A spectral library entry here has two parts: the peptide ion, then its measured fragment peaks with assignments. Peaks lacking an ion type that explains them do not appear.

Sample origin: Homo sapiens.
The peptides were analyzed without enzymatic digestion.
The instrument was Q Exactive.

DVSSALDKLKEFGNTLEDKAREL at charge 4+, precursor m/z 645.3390
102.055	11	imm(E)
120.081	35	imm(F)
147.076	16	SS-CO internal
175.071	14	SS internal
187.108	411	a2
215.102	91	b2
228.097	24	SSA-H2O internal
246.107	21	SSA internal
302.133	11	b3
488.283	28	y4
616.370	32	y5
669.352	18	y17+++
696.851	24	y12++
731.404	62	y6
759.739	29	y20+++
788.753	24	y21+++
825.429	31	y14++
860.446	54	y7
1003.525	16	y17++
1060.067	11	y18++
1074.582	10	y9
1245.633	23	y11
1521.748	62	y13
1762.913	55	y15
2119.128	58	y18
2190.159	73	y19
2277.200	185	y20
2364.229	999	y21
2578.317	79	precursor
ID confidence: confident

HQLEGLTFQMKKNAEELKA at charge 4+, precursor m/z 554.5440
101.071	156	imm(Q)
102.056	214	imm(E)
110.072	834	imm(H)
120.081	984	imm(F)
201.123	165	y2-NH3
218.150	260	y2
249.099	151	b2-NH3
266.125	300	b2
379.208	275	b3
390.206	173	b7++
508.250	146	b4
565.274	762	b5
636.346	136	y11-H2O++
660.343	208	y6
678.356	603	b6
718.882	436	y12++
761.395	413	b7-H2O
774.401	134	y7
779.399	168	b7
908.453	178	b8-H2O
1272.673	624	y11-NH3
1289.698	462	y11
1537.805	999	y13
ID confidence: confident